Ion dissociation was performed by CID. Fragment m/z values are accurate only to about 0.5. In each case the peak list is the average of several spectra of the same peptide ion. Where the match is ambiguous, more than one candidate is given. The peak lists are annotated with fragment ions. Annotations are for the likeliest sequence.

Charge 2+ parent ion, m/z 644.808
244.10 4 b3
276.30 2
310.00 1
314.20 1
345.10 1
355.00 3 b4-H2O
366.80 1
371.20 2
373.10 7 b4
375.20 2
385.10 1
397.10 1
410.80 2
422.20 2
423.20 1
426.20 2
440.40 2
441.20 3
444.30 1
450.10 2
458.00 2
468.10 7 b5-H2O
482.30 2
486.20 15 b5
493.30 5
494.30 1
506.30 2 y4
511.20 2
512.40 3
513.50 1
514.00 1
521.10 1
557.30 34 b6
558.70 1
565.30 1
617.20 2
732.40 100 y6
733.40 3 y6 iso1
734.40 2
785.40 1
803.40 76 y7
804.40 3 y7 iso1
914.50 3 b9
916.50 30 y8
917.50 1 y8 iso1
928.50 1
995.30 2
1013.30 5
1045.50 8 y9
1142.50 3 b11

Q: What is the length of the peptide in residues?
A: Residues: 12.

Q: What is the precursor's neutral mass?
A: 1287.601 Da, calculated as (m/z − 1.00728) × 2.

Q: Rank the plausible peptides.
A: DGAELAPEMVEK
Assignment confidence: 99%

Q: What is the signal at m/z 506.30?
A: m/z 506.30 = y4; the last 4 residues (MVEK), charge 1+.

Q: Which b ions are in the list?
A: b3, b4, b5, b6, b9 and b11.

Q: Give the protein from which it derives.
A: Arginase (aru1, Q10066), residues 38 to 49.